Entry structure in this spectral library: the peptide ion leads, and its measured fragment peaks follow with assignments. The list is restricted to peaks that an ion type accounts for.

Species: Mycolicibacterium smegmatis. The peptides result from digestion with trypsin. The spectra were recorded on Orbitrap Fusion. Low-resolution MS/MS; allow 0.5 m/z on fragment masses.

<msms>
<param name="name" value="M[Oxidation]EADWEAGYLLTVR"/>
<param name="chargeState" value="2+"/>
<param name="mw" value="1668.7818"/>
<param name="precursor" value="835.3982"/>
<peak_list>
<pt mz="136.10" intensity="64" annotation="imm(Y)"/>
<pt mz="159.07" intensity="66" annotation="imm(W)"/>
<pt mz="175.17" intensity="100" annotation="y_1"/>
<pt mz="249.21" intensity="30" annotation="a_2"/>
<pt mz="259.06" intensity="42" annotation="b_2-H2O"/>
<pt mz="274.23" intensity="44" annotation="y_2"/>
<pt mz="277.25" intensity="65" annotation="b_2"/>
<pt mz="348.18" intensity="56" annotation="b_3"/>
<pt mz="375.27" intensity="35" annotation="y_3"/>
<pt mz="463.11" intensity="57" annotation="b_4"/>
<pt mz="488.41" intensity="30" annotation="y_4"/>
<pt mz="601.39" intensity="28" annotation="y_5"/>
<pt mz="821.55" intensity="89" annotation="y_7"/>
<pt mz="892.55" intensity="91" annotation="y_8"/>
<pt mz="893.59" intensity="41" annotation="y_8 iso1"/>
<pt mz="1021.61" intensity="93" annotation="y_9"/>
<pt mz="1207.63" intensity="70" annotation="y_10"/>
<pt mz="1322.58" intensity="37" annotation="y_11"/>
<pt mz="1323.70" intensity="35" annotation="y_11 iso1"/>
</peak_list>
</msms>
Chance of being right: 99%

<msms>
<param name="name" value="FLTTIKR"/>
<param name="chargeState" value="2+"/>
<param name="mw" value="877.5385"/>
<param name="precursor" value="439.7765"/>
<peak_list>
<pt mz="175.16" intensity="40" annotation="y_1"/>
<pt mz="233.19" intensity="65" annotation="a_2"/>
<pt mz="259.28" intensity="6" annotation="y_4^2"/>
<pt mz="261.17" intensity="12" annotation="b_2"/>
<pt mz="286.19" intensity="13" annotation="y_2-NH3"/>
<pt mz="303.26" intensity="10" annotation="y_2"/>
<pt mz="309.82" intensity="8" annotation="y_5^2"/>
<pt mz="399.33" intensity="4" annotation="y_3-NH3"/>
<pt mz="416.33" intensity="16" annotation="y_3"/>
<pt mz="417.38" intensity="3" annotation="y_3 iso1"/>
<pt mz="517.36" intensity="32" annotation="y_4"/>
<pt mz="518.35" intensity="6" annotation="y_4 iso1"/>
<pt mz="600.42" intensity="4" annotation="y_5-H2O"/>
<pt mz="601.42" intensity="9" annotation="y_5-NH3"/>
<pt mz="618.47" intensity="100" annotation="y_5"/>
<pt mz="619.51" intensity="24" annotation="y_5 iso1"/>
<pt mz="731.54" intensity="20" annotation="y_6"/>
<pt mz="732.42" intensity="3" annotation="y_6 iso1"/>
</peak_list>
</msms>
Chance of being right: 99%

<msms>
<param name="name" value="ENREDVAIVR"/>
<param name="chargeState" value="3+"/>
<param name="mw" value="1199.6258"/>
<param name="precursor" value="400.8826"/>
<peak_list>
<pt mz="157.06" intensity="33" annotation="y_1-H2O"/>
<pt mz="175.08" intensity="100" annotation="y_1"/>
<pt mz="257.20" intensity="39" annotation="y_2-NH3"/>
<pt mz="274.16" intensity="45" annotation="y_2"/>
<pt mz="382.22" intensity="21" annotation="b_3-H2O"/>
<pt mz="387.26" intensity="67" annotation="y_3"/>
<pt mz="388.28" intensity="16" annotation="y_3 iso1"/>
<pt mz="458.32" intensity="88" annotation="y_4"/>
<pt mz="459.28" intensity="33" annotation="y_4 iso1"/>
<pt mz="512.17" intensity="12" annotation="b_4-NH3"/>
<pt mz="514.26" intensity="30" annotation="b_9^2"/>
<pt mz="557.38" intensity="9" annotation="y_5"/>
<pt mz="626.27" intensity="68" annotation="b_5-H2O"/>
<pt mz="644.31" intensity="54" annotation="b_5"/>
<pt mz="645.28" intensity="12" annotation="b_5 iso1"/>
</peak_list>
</msms>
Chance of being right: 99%

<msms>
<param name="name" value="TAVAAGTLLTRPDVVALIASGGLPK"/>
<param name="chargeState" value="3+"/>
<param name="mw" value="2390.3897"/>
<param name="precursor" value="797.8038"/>
<peak_list>
<pt mz="129.18" intensity="20" annotation="y_1-H2O"/>
<pt mz="145.07" intensity="45" annotation="a_2"/>
<pt mz="147.15" intensity="13" annotation="y_1"/>
<pt mz="173.11" intensity="85" annotation="b_2"/>
<pt mz="226.15" intensity="23" annotation="y_2-H2O"/>
<pt mz="244.19" intensity="100" annotation="y_2"/>
<pt mz="272.16" intensity="39" annotation="b_3"/>
<pt mz="315.14" intensity="17" annotation="a_4 or y_7^2"/>
<pt mz="343.19" intensity="20" annotation="b_4"/>
<pt mz="414.19" intensity="18" annotation="b_5 or y_4"/>
<pt mz="471.25" intensity="14" annotation="y_5 or b_6"/>
<pt mz="558.28" intensity="17" annotation="y_6"/>
<pt mz="629.35" intensity="19" annotation="y_7"/>
<pt mz="746.99" intensity="16" annotation="y_15^2"/>
<pt mz="854.22" intensity="25" annotation="y_17^2"/>
<pt mz="910.80" intensity="20" annotation="y_18^2"/>
<pt mz="926.68" intensity="12" annotation="y_10"/>
<pt mz="961.25" intensity="20" annotation="y_19^2 or b_20^2"/>
<pt mz="989.58" intensity="35" annotation="y_20^2 or b_21^2"/>
<pt mz="1025.38" intensity="74" annotation="y_21^2"/>
<pt mz="1060.87" intensity="77" annotation="y_22^2"/>
<pt mz="1124.64" intensity="15" annotation="y_12"/>
</peak_list>
</msms>
Chance of being right: 99%